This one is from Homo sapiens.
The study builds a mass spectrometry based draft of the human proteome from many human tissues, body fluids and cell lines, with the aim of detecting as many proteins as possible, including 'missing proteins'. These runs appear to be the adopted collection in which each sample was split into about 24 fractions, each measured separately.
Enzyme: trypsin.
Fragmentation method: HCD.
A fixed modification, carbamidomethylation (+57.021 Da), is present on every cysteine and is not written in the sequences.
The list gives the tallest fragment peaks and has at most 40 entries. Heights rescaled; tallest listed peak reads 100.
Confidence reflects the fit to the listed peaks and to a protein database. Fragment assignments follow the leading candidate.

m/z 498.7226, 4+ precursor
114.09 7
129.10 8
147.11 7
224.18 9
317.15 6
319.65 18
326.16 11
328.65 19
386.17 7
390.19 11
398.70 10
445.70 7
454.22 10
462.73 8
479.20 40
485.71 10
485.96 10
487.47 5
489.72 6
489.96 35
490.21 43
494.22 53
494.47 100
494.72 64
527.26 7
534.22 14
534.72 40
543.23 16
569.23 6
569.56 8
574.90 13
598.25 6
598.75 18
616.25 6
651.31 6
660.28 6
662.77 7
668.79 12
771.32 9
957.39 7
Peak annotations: 494.47 = p-NH3++++, 494.72 = p-NH3++++ iso1, 494.22 = p-H2O++++, 479.20 = y8++, 534.72 = y9-NH3++, 328.65 = y5++, 319.65 = y5-H2O++, 598.75 = y10-NH3++, 543.23 = y9++, 534.22 = y9-H2O++, 574.90 = y14+++, 668.79 = b11++, 326.16 = b5++, 390.19 = b6++, 454.22 = b7++, 771.32 = y6, 129.10 = y1-H2O, 386.17 = y6++, 445.70 = b7-NH3++, 114.09 = a1, 662.77 = y11-NH3++, 957.39 = y8, 527.26 = y4, 147.11 = y1, 660.28 = b11-NH3++, 317.15 = b5-H2O++, 598.25 = y10-H2O++, 651.31 = b5
Hits:
1. [+42.0106]-VKHEDQQQGEDEHQDK: secure, 99%
Theoretical neutral mass: 1990.8617 Da; Precursor error: -0.2 ppm; Intensity explained: 77%; Source protein: Beta-casein (CSN2, P05814); Residues: 39-54